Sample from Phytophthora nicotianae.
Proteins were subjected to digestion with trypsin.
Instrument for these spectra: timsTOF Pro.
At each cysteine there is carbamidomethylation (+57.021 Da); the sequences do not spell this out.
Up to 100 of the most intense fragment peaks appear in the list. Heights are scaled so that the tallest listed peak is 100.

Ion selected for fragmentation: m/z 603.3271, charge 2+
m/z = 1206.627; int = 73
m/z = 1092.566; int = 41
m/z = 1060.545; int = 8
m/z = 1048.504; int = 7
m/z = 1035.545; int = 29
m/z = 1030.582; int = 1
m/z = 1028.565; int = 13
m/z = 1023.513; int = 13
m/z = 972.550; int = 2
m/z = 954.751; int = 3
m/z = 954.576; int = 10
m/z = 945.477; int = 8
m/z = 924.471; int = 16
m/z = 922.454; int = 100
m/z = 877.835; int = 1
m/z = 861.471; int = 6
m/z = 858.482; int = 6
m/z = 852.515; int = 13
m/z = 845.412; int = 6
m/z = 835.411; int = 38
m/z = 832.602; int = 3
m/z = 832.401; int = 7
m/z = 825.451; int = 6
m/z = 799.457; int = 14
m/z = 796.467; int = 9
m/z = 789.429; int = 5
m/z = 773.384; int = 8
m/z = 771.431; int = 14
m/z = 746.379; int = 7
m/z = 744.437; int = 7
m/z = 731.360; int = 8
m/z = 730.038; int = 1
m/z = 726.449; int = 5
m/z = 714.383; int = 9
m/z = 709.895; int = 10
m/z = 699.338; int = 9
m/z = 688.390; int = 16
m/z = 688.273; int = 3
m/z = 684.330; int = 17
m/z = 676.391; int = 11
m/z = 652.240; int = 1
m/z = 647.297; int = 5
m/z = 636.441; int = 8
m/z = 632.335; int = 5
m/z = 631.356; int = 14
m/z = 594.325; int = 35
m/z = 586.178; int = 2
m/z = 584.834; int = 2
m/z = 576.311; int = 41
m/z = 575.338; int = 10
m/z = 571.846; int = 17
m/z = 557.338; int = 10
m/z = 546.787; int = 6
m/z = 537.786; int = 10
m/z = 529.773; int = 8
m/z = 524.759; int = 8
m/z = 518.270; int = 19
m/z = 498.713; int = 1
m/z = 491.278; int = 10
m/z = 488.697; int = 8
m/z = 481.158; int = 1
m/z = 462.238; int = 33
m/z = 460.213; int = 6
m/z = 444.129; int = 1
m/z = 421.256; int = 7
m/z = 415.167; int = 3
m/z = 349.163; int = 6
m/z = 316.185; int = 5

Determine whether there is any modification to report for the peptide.
Yes, the peptide is modified: oxidation on M5.

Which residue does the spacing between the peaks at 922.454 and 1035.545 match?
The spacing of 113.091 matches leucine or isoleucine (L/I), whose residue mass is 113.084.

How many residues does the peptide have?
The peptide is 11 residues long.

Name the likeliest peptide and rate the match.
IGLSM(+15.99)ILDAEK, 99%

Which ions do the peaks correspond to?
{"688.390": "y6", "922.454": "y8", "1035.545": "y9", "1092.566": "y10", "546.787": "y10 2+", "518.270": "b5", "631.356": "b6", "744.437": "b7", "771.431": "y7-CH4SO", "1028.565": "y10-CH4SO", "537.786": "y10-H2O 2+", "594.325": "prec-H2O 2+"}

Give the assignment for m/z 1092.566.
m/z 1092.566 is assigned as y10, that is, the last 10 residues (GLSMILDAEK), charge 1+.

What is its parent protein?
cysteine synthase (AM587_10000281, A0A0W8C8V7), residues 66 to 76; number of other genes with the same peptide: 4.